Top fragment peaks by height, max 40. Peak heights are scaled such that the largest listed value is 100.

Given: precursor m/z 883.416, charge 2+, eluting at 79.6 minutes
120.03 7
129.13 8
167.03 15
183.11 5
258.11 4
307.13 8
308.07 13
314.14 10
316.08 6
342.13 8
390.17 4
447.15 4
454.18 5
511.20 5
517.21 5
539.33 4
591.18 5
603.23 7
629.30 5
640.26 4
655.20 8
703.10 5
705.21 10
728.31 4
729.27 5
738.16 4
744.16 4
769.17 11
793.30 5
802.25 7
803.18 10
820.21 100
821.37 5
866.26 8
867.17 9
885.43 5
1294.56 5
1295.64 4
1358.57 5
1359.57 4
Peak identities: 167.03 is a1 | 314.14 is a2 | 342.13 is b2 | 129.13 is y1-H2O | 120.03 is immonium F | 517.21 is y4 | 258.11 is y2-H2O
Hits:
- [+57.0215]-HFVDASSWFDLQEK - 20%
- H[+57.0215]FVDASSWFDLQEK - 15%
Precursor neutral mass: 1764.817 Da

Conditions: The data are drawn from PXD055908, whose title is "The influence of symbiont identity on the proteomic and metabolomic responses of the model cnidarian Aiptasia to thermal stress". Source organism: Exaiptasia diaphana. Recorded for this sample: material: host tissue fraction (symbionts removed). The peptides result from digestion with trypsin. Which instrument and fragmentation? Orbitrap Fusion Lumos and HCD. Fragment m/z values are accurate only to about 0.5.